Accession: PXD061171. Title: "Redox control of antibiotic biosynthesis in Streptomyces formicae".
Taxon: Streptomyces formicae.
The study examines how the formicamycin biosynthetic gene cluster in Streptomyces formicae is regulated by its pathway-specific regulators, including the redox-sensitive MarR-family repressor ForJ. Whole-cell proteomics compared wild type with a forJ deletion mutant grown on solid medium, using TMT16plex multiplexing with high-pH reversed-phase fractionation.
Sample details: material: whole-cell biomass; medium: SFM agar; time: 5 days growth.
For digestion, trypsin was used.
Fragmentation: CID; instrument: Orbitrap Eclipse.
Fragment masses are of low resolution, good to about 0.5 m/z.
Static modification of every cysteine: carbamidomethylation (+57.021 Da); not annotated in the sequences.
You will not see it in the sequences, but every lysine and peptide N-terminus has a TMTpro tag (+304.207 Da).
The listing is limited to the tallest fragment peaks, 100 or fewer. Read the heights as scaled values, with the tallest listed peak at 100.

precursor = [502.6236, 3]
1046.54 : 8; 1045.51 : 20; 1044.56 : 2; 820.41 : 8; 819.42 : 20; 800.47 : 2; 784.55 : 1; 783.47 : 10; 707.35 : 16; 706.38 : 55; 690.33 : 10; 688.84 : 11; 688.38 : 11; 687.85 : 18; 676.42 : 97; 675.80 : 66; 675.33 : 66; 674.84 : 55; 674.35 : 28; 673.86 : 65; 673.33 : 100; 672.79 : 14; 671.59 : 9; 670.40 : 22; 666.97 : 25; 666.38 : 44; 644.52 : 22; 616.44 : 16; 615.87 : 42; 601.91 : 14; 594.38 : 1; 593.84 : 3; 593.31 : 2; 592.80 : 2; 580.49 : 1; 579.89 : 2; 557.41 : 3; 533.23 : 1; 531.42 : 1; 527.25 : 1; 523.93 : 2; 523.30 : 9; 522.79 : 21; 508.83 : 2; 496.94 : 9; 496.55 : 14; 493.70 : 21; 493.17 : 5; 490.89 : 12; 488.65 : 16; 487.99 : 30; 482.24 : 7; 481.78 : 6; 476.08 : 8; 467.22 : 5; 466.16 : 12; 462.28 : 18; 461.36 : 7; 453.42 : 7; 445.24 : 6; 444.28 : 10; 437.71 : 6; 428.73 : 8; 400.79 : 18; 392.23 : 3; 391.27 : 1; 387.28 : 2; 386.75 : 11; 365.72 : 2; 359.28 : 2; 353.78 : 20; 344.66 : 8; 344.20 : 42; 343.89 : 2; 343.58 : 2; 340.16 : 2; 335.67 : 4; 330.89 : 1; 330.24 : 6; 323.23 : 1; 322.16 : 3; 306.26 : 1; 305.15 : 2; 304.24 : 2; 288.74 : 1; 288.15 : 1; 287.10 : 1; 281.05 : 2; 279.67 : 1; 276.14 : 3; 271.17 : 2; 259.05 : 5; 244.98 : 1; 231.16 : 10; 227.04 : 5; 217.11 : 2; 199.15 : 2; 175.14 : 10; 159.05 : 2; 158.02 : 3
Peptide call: RPELPFWTR
Confidence: firm, 99%
Modifications: only the fixed ones
Elemental formula: C65[13C]7H109N17[15N]2O16
Calculated monoisotopic mass: 1504.8475 Da
Intensity explained: 34%
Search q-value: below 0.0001
Protein's organism: Streptomyces formicae
Fragment matches: 158.02: y1-NH3; 175.14: y1; 231.16: b1 2+; 259.05: y2-NH3; 276.14: y2; 344.20: b3 2+; 353.78: y5 2+; 400.79: b4 2+; 444.28: y3-H2O; 461.36: b1; 462.28: y3; 496.94: prec-H2O 3+; 522.79: b6 2+; 615.87: b7 2+; 666.38: b8 2+; 670.40: b3-NH3; 671.59: b3-NH3 isotope; 688.38: y5-H2O; 706.38: y5; 707.35: y5 isotope; 783.47: b4-NH3; 784.55: b4-NH3 isotope; 800.47: b4; 819.42: y6; 820.41: y6 isotope; 1044.56: b6; 1045.51: y8; 1046.54: y8 isotope